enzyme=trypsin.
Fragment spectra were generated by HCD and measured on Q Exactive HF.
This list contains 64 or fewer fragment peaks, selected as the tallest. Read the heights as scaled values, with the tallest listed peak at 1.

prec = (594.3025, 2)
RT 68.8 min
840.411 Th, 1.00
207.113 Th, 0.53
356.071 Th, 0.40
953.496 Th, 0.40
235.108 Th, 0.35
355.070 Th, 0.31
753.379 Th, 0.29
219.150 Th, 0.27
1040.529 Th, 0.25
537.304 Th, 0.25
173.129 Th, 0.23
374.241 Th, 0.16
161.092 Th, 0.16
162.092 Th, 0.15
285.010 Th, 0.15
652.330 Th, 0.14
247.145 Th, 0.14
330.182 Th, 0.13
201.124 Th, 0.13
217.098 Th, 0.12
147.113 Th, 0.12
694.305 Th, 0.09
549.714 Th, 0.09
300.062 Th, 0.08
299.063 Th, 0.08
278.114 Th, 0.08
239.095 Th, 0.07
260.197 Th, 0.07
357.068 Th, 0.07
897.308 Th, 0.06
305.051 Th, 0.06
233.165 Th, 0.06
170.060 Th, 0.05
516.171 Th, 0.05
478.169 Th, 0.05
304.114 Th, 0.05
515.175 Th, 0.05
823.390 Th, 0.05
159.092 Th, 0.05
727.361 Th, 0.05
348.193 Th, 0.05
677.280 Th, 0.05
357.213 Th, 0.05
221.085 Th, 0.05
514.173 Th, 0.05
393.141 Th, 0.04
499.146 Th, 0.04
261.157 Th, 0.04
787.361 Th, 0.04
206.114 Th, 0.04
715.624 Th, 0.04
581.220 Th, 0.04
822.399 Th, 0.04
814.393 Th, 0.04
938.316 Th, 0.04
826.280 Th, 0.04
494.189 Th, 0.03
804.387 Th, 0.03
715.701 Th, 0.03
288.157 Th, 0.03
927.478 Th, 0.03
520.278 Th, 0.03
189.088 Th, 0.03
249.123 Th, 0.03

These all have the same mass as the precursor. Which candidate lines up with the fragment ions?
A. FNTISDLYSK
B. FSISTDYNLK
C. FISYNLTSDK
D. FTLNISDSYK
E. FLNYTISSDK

FSISTDYNLK, choice B.

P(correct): 99%
Peak identities: y1 147.11; internal ST-CO 161.09; internal SI-CO 173.13; internal ST 189.09; internal SI 201.12; a2 207.11; b2-H2O 217.10; b2 235.11; y2 260.20; internal YN 278.11; internal SIS 288.16; internal STD 304.11; b3-H2O 330.18; b3 348.19; y3-NH3 357.21; y3 374.24; internal DYN 393.14; internal TDYN 494.19; y4-NH3 520.28; y4 537.30; y5 652.33; y6 753.38; y7-H2O 822.40; y7-NH3 823.39; y7 840.41; y8 953.50; y9 1040.53